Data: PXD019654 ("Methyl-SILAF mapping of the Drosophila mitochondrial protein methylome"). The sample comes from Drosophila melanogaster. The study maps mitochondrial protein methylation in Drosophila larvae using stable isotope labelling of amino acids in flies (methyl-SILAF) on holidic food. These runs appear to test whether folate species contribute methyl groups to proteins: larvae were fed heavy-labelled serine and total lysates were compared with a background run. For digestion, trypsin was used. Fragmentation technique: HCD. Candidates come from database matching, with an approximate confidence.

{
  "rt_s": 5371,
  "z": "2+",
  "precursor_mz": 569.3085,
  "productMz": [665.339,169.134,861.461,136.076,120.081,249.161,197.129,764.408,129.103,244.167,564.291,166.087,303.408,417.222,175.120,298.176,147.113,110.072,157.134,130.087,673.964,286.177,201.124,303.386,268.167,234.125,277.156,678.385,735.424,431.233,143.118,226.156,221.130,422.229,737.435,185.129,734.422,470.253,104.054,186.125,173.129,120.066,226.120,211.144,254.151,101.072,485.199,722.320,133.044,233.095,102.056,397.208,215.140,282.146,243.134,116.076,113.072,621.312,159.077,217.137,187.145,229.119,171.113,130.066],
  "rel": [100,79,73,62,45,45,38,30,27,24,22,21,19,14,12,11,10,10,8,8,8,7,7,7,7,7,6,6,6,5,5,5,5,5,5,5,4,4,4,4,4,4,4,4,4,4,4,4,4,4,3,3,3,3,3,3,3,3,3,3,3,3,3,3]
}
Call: LYPVTFGNAR - confident
Modified residues: none; Formula: C53H80N14O14; Calculated mass: 1136.5978 Da; Error: +4.0 ppm; Intensity explained: 66%; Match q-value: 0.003; Protein match: Probable cytochrome P450 12c1, mitochondrial (Cyp12c1, Q9VVR9); Protein positions: 385-394; Organism: Drosophila melanogaster; Precursor neutral mass: 1136.602 Da
Matched peaks:
y6: 665.34
internal PV-CO: 169.13
y8: 861.46
Imm-Y: 136.08
Imm-F: 120.08
a2: 249.16
internal PV: 197.13
y7: 764.41
y5: 564.29
y4: 417.22
y1: 175.12
internal PVT: 298.18
internal VT: 201.12
b2: 277.16
y8^2: 431.23
y8-H2O^2: 422.23
internal VT-CO: 173.13